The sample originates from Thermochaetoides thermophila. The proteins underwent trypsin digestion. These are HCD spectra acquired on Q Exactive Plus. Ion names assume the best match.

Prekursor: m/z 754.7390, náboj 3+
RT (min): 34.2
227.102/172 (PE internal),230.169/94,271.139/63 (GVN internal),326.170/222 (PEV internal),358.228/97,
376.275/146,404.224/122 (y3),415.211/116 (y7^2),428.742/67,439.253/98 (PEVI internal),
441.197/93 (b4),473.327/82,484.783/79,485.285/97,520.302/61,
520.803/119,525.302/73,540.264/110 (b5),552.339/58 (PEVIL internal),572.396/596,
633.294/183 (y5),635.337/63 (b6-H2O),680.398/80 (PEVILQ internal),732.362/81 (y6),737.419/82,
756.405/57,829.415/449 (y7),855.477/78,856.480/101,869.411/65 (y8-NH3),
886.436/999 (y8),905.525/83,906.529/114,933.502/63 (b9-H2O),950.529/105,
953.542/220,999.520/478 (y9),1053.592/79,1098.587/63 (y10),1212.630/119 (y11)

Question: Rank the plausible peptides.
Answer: [+42.0106]-ATPEVILQGVNVLGPVNDTQR
Chance of being right: 0.99
Other possibilities: -